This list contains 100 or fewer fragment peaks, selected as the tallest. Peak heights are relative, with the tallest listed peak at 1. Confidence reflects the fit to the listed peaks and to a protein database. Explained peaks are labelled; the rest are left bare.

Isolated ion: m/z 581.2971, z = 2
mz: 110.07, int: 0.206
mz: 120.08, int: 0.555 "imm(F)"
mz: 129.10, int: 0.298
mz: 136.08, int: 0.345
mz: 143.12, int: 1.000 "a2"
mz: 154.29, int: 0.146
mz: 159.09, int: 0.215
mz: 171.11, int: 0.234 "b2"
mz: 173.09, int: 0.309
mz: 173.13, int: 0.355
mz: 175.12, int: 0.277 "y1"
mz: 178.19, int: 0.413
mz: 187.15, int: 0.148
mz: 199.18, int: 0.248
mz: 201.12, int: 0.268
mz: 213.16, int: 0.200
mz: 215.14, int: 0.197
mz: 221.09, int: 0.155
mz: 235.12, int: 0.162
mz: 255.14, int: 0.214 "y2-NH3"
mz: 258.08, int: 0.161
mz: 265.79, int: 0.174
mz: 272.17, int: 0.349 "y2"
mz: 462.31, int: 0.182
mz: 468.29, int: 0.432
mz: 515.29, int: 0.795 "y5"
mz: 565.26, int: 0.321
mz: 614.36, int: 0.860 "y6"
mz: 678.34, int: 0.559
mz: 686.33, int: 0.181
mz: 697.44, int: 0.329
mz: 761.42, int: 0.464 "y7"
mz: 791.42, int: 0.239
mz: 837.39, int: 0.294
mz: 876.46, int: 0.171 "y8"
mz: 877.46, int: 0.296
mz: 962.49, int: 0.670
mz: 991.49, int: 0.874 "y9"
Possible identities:
- GIDDFVSGVPR (prob. 99%)
PTMs: none
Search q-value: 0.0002
From protein: Integrin alpha-V (ITGAV, P06756)
Precursor neutral mass: 1160.580 Da
Stretches of unproven order: G1-I2, S7-V9

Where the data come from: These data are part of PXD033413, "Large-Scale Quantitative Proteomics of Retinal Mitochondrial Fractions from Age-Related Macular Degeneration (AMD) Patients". Material from Homo sapiens was analysed. Sample conditions: material: retinal pigment epithelium, organelle-enriched fraction; clinical group: early AMD (Minnesota Grading System stage 2). Digest: trypsin. Data were collected on Orbitrap Fusion Lumos.